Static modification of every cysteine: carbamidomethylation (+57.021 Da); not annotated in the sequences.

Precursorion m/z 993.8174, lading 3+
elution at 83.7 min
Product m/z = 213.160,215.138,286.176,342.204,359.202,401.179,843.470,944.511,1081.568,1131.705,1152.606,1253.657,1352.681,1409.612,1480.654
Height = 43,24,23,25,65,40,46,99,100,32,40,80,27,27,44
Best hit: REDFPIMNDAYGAFVTAHTTNGVLPSR
How sure: 90%
Modified residues: none
Intensity explained: 85%
Bonds covered: 10 of 26
From protein: RidA family protein (NMQ05_05565, A0ACD4B9K1)
Precursor neutral mass: 2978.430 Da
Order taken from the database: R1-D3, F4-G12, F14-V15, T20-G22, V23-L24, P25-R27
Peak identities:
| m/z | ion |
|---|---|
| 1081.568 | y10 |
| 944.511 | y9 |
| 1253.657 | y12 |
| 359.202 | y3 |
| 843.470 | y8 |
| 1480.654 | b13 |
| 213.160 | internal VL |
| 1152.606 | y11 |
| 401.179 | b3 |
| 1409.612 | b12 |
| 286.176 | y5++ |

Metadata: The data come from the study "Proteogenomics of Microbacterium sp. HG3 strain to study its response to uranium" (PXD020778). Sample source (organism): Microbacterium sp. The sample: strain: HG3. The digestion used trypsin. Data acquired on Q Exactive HF.